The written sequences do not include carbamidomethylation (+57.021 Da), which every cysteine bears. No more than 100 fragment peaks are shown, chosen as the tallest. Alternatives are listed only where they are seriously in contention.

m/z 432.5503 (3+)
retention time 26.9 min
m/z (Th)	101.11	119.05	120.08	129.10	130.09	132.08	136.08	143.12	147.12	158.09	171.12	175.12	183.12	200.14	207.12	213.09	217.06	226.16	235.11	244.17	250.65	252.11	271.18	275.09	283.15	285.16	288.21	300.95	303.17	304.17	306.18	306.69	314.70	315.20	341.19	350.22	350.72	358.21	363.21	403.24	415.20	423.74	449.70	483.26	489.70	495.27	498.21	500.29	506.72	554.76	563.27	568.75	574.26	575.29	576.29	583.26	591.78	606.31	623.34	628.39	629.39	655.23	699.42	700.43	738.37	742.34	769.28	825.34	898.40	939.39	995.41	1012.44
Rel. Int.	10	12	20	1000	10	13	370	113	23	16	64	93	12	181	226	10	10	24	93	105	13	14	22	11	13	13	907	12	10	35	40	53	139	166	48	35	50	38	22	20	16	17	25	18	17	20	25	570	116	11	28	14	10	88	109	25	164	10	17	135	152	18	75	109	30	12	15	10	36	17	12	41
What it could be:
  IGLNCDQHNPK (secure)
Modified residues: only the fixed ones
Cleavages seen: 10 of 10
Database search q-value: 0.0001
Protein's organism: Brochothrix thermosphacta
Observed mass: 1294.629 Da
Order not shown by the fragments: none
Peak labels: 147.12 (y1) | 244.17 (y2) | 358.21 (y3) | 495.27 (y4) | 623.34 (y5) | 738.37 (y6) | 898.40 (y7) | 449.70 (y7^2+) | 1012.44 (y8) | 506.72 (y8^2+) | 563.27 (y9^2+) | 591.78 (y10^2+) | 171.12 (b2) | 129.10 (y1-18) | 130.09 (y1-17) | 226.16 (y2-18) | 341.19 (y3-17) | 606.31 (y5-17) | 995.41 (y8-17) | 498.21 (y8-17^2+) | 554.76 (y9-17^2+) | 583.26 (y10-17^2+) | 143.12 (a2) | 101.11 (immonium K)
Looks chimeric with: YAKPDLR (2+), giving 175.12 (y1) | 235.11 (b2) | 288.21 (y2) | 363.21 (b3) | 403.24 (y3) | 500.29 (y4) | 575.29 (b5) | 628.39 (y5) | 699.42 (y6)

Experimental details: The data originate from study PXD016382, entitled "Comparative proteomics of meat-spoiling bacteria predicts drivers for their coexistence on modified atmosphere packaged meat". Sample details: material: bacterial cells; medium: meat simulation medium; time: exponential growth phase. Proteins were cut into peptides with trypsin. Instrument used: Q Exactive HF-X. Fragmentation used: HCD.